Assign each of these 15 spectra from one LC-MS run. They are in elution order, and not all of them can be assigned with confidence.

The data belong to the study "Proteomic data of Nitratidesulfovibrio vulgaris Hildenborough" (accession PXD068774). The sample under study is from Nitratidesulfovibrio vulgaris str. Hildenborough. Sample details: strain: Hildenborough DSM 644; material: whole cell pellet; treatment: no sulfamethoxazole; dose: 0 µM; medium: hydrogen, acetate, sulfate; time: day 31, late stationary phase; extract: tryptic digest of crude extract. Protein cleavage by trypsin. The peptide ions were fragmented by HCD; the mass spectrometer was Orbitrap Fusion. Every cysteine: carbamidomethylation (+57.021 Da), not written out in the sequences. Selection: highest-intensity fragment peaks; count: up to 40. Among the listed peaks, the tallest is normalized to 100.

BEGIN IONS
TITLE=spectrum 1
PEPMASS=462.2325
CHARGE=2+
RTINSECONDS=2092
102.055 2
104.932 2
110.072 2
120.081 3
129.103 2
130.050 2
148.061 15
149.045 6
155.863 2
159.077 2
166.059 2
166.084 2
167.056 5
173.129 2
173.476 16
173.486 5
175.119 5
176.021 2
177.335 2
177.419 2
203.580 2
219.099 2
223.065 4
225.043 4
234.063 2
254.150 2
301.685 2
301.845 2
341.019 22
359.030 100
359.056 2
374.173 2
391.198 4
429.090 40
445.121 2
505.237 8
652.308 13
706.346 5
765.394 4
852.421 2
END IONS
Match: ASLFNTDR (0.90)
Observed mass: 922.450 Da
What each peak is:
  652.308 y5
  505.237 y4
  175.119 y1
  391.198 y3
  765.394 y6
  120.081 imm. F
  254.150 b3-H2O
  852.421 y7
  159.077 b2
  374.173 y3-NH3

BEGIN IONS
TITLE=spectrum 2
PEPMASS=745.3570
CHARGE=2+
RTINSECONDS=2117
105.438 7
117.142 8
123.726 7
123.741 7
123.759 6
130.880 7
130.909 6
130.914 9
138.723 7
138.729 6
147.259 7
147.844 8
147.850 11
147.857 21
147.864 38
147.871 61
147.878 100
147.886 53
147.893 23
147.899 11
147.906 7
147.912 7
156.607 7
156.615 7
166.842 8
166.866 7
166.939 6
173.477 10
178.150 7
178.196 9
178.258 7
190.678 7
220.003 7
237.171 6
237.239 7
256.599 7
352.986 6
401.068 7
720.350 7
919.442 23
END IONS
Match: EVGDAVQAMQSQAR (0.60)
Observed mass: 1488.699 Da
What each peak is:
  919.442 y8
  720.350 y6

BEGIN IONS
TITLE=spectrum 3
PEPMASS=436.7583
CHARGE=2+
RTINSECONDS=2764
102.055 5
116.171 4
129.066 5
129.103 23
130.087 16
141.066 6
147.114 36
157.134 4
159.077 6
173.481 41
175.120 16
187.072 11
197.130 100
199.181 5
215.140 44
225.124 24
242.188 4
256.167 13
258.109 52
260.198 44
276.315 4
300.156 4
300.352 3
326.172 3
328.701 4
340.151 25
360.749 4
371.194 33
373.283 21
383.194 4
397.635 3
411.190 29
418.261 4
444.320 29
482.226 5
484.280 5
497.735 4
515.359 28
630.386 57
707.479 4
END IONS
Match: ELDAALLK (0.99)
Observed mass: 871.502 Da
What each peak is:
  630.386 y6
  258.109 internal DAA
  260.198 y2
  215.140 a2
  147.114 y1
  371.194 internal LDAA
  411.190 b4-H2O
  444.320 y4
  515.359 y5
  340.151 b3-H2O
  225.124 b2-H2O
  129.103 y1-H2O
  373.283 y3
  130.087 y1-NH3
  256.167 internal AAL
  187.072 internal DA
  159.077 internal DA-CO
  482.226 b5-H2O
  102.055 a1
  300.156 internal LDA
  242.188 y2-H2O

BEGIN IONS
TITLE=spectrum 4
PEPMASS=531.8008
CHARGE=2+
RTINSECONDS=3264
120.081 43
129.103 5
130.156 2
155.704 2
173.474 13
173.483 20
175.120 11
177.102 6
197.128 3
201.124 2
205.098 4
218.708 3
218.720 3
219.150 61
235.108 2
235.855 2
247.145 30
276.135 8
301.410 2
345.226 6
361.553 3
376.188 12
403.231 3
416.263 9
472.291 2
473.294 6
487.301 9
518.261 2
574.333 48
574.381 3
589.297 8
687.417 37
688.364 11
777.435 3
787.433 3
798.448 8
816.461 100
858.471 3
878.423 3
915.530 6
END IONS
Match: FVEISAAGLR (0.99)
Observed mass: 1061.587 Da
What each peak is:
  816.461 y8
  219.150 a2
  574.333 y6
  120.081 imm. F
  687.417 y7
  247.145 b2
  376.188 b3
  175.120 y1
  487.301 y5
  416.263 y4
  798.448 y8-H2O
  345.226 y3
  915.530 y9
  201.124 internal IS

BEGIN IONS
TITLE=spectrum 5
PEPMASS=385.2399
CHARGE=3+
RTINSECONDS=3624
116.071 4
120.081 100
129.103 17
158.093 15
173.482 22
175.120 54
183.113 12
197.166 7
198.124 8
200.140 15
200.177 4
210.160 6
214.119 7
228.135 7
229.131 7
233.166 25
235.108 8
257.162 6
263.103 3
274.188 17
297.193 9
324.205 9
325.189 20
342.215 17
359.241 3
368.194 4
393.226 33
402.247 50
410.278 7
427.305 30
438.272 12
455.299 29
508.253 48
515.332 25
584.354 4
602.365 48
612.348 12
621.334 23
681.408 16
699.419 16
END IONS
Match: KVNIPSLQVR (0.99)
Observed mass: 1152.698 Da
What each peak is:
  175.120 y1
  402.247 y3
  602.365 y5
  427.305 a4
  455.299 b4
  515.332 y4
  325.189 b3-NH3
  274.188 y2
  342.215 b3
  681.408 y6-H2O
  699.419 y6
  200.140 internal NI-CO
  158.093 y1-NH3
  438.272 b4-NH3
  324.205 b3-H2O
  228.135 internal NI
  214.119 internal VN
  257.162 y2-NH3
  210.160 b2-H2O
  200.177 a2
  584.354 y5-H2O

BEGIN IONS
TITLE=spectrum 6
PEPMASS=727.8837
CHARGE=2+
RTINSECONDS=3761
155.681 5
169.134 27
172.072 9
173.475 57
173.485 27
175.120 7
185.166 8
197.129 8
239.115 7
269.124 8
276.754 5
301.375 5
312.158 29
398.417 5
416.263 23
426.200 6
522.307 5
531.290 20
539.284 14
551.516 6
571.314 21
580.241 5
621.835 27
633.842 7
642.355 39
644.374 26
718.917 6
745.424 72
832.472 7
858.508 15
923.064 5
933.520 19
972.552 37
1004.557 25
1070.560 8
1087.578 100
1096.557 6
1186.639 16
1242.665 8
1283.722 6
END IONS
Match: GNPVDNLTIDQLR (0.99)
Observed mass: 1453.753 Da
What each peak is:
  1087.578 y9
  745.424 y6
  642.355 y11^2+
  972.552 y8
  312.158 internal PVD
  169.134 internal PV-CO
  644.374 y5
  416.263 y3
  531.290 y4
  1186.639 y10
  858.508 y7
  539.284 internal PVDNL
  172.072 b2
  269.124 b3
  1070.560 y9-NH3
  197.129 internal PV
  633.842 y11-NH3^2+
  175.120 y1
  426.200 internal NPVD
  580.241 b6-NH3
Likely co-fragmented peptide: IVTHATCSVLVVR (2+, m/z 727.91): b5 522.307, y7 832.472, y8 933.520, y9 1004.557, y11 1242.665

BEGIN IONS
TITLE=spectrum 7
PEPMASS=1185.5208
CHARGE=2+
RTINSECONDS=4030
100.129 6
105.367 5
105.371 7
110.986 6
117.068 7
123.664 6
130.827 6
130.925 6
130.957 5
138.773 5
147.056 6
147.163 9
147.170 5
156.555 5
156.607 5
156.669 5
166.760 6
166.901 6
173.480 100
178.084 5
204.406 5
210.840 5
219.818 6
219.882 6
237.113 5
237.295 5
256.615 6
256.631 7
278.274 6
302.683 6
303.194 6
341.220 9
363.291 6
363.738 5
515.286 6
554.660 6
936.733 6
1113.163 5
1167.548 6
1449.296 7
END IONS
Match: IQVFAQDCLGCGSCAEVCPAK (0.60)
Observed mass: 2369.027 Da
What each peak is:
  341.220 b3

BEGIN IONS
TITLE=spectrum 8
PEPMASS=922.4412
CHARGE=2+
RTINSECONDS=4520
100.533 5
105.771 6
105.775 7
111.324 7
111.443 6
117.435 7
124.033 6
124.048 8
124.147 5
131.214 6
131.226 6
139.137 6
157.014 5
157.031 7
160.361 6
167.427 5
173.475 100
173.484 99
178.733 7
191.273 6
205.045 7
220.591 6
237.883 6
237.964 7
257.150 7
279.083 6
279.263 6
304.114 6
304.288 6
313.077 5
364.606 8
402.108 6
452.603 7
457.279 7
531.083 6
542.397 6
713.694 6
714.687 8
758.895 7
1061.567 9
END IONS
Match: GTYMQAMAISTTMGPGVK (0.60)
Observed mass: 1842.868 Da
What each peak is:
  1061.567 y11
  457.279 y5

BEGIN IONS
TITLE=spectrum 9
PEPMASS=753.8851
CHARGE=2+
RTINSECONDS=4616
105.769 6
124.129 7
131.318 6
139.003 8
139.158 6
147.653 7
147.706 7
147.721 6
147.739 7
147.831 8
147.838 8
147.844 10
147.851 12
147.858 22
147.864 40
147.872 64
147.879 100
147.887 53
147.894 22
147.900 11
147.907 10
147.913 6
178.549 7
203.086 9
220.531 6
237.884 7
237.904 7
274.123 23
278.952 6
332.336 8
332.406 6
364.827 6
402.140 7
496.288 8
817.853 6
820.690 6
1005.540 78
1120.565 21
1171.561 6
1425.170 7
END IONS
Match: MAALDPEGLYATVR (0.90)
Observed mass: 1505.756 Da
What each peak is:
  1005.540 y9
  274.123 b3
  1120.565 y10
  203.086 b2

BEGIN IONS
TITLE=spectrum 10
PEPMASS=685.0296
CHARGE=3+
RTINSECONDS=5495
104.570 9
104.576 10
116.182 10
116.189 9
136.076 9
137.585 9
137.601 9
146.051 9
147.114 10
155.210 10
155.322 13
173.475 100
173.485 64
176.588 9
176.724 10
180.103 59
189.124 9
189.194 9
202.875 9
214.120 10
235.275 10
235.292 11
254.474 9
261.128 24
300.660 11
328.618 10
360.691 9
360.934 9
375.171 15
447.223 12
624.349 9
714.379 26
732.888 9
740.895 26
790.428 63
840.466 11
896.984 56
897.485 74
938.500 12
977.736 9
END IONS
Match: IM[+15.9949]NVVGRPVDELGPINADK (0.90)
Observed mass: 2052.067 Da
What each peak is:
  897.485 y17^2+ iso1
  790.428 y15^2+
  896.984 y17^2+
  714.379 y7
  740.895 y14^2+
  261.128 b2
  375.171 b3
  938.500 y9-H2O
  447.223 y4
  147.114 y1

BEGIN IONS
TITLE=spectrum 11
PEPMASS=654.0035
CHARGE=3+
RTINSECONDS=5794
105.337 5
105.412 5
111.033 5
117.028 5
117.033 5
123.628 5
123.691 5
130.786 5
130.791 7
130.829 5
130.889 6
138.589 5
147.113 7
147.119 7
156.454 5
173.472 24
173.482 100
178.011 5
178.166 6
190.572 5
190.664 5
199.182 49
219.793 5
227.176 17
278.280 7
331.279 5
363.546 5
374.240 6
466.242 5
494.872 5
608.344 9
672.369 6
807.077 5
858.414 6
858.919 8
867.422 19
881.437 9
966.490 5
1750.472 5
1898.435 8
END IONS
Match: LLVAGHTCNLGTDAYNLK (0.90)
Observed mass: 1958.989 Da
What each peak is:
  199.182 a2
  867.422 y16^2+
  227.176 b2
  881.437 y8
  608.344 y5
  858.919 y16-H2O^2+ iso1
  147.113 y1
  858.414 y16-H2O^2+
  374.240 y3
  966.490 b9

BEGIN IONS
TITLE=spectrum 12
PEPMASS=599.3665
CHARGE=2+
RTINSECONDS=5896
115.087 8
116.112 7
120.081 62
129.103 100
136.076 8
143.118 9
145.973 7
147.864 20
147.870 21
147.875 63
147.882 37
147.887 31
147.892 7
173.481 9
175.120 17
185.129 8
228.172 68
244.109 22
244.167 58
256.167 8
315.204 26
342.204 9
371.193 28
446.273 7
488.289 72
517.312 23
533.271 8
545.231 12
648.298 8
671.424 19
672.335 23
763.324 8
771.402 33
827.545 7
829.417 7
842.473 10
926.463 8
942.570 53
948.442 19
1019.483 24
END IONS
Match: GIAEIIIGKQR (0.75)
Observed mass: 1196.718 Da
What each peak is:
  488.289 y4
  371.193 b4
  175.120 y1
  143.118 a2
  827.545 y7

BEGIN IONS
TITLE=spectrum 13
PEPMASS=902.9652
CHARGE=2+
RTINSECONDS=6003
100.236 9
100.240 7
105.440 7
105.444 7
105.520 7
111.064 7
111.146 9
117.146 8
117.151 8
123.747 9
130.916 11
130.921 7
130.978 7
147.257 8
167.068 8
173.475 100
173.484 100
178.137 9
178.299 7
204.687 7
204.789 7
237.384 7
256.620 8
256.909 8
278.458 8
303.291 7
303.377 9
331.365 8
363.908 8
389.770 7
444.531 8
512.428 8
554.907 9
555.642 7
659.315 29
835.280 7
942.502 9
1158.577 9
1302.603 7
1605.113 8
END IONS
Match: AIAFMITDGILPSNEGR (0.60)
Observed mass: 1803.916 Da
What each peak is:
  659.315 y6
  1158.577 y11
  942.502 y9

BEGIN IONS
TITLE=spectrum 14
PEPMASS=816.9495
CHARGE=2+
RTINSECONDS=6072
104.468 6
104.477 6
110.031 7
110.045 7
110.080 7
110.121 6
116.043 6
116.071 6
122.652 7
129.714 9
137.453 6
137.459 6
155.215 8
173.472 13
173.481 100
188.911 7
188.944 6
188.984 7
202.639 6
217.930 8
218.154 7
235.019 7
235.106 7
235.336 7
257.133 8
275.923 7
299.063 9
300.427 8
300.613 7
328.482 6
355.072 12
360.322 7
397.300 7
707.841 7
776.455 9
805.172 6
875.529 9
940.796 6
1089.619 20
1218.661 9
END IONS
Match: VAMLEDVVTTGGSLLK (0.90)
Observed mass: 1631.884 Da
What each peak is:
  1089.619 y11
  875.529 y9
  1218.661 y12
  776.455 y8

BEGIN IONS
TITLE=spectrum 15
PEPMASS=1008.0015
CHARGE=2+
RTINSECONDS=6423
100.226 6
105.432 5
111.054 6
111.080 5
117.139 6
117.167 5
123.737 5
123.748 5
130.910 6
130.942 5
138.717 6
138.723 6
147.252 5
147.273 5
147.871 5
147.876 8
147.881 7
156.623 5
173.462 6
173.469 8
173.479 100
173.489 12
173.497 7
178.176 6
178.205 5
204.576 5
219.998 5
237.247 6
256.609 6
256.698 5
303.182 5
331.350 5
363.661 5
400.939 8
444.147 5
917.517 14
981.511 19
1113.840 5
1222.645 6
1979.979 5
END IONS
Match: EAANPFYAAVPGIVASYM[+15.9949]K (0.60)
Observed mass: 2013.988 Da
What each peak is:
  981.511 y9
  1222.645 y12